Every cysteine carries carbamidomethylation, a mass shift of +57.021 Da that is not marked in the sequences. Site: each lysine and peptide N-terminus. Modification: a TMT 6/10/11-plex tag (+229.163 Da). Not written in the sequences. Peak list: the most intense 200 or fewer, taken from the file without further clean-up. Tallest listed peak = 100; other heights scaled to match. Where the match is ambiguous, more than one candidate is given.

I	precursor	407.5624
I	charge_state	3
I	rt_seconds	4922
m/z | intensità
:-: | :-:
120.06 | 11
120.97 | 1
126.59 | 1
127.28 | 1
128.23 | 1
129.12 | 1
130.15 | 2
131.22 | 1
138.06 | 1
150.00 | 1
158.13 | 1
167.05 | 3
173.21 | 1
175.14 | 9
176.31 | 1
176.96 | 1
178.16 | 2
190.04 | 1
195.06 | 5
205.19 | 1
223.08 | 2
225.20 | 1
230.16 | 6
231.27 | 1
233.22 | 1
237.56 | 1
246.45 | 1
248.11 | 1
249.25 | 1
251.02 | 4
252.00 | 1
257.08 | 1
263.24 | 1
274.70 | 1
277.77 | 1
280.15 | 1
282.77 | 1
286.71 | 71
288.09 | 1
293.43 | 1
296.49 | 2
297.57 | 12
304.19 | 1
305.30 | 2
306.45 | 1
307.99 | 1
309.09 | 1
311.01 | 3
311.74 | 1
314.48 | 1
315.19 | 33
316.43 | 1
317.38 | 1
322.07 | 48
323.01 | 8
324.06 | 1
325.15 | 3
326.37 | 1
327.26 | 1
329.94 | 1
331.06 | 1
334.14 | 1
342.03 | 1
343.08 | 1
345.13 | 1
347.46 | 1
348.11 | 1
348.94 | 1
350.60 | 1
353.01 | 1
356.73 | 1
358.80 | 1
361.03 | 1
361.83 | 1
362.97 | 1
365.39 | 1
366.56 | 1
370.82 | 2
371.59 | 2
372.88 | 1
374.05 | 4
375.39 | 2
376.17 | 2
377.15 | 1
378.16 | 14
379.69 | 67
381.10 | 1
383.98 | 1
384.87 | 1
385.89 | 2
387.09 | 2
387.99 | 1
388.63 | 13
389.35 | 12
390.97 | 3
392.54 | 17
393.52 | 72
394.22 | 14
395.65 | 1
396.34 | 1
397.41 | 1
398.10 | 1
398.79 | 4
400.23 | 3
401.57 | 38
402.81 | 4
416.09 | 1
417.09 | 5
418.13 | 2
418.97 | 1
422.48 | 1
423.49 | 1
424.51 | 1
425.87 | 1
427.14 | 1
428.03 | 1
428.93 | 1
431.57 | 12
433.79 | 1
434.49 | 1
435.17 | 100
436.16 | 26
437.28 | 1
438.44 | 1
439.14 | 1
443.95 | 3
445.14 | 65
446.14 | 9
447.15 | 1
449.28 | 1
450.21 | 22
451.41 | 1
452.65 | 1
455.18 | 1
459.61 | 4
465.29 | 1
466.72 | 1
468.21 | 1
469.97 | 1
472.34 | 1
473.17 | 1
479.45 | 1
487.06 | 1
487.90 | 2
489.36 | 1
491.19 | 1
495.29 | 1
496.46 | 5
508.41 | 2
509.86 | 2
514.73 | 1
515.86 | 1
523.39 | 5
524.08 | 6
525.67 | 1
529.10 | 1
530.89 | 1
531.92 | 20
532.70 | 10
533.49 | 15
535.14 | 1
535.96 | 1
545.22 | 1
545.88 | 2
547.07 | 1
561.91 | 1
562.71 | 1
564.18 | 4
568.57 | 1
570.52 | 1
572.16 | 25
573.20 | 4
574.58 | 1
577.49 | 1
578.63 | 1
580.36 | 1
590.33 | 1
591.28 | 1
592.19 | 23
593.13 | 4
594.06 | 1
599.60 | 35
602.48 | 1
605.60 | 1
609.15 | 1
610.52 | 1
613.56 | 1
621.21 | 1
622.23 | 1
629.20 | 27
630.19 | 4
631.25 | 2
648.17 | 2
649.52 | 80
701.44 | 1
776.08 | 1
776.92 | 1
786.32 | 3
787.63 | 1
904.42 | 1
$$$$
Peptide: SGAFGHLFR (99%)
Formula: C54[13C]4H86N15[15N]O13
Calculated mass: 1219.6665 Da
Error: -0.9 ppm
Explained intensity: 54%
Measured neutral mass: 1219.665 Da
Order not shown by the fragments: S1-G2
Marked peaks:
ion	m/z
immonium F	120.06
y1	175.14
y4^2	286.71
y5^2	315.19
y2	322.07
b5^2	325.15
b2	374.05
y6^2	388.63
b6^2	393.52
prec-18^3	401.57
y3	435.17
y3 M+1	436.16
b3	445.14
b3 M+1	446.14
b7^2	450.21
y4	572.16
y4 M+1	573.20
b4	592.19
b4 M+1	593.13
y5	629.20
y5 M+1	630.19
b6	786.32

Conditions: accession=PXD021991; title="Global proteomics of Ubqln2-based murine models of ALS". Species listed for the study: Homo sapiens and Mus musculus. Experimental condition: material: hippocampus; tmt channels: Ubqln2 knockout and wild type littermates mixed; method: TMT10-plex SPS-MS3, Orbitrap Fusion; fraction: 6. For digestion, trypsin was used. Method used for fragmentation: CID. Fragment tolerance: 0.5 m/z.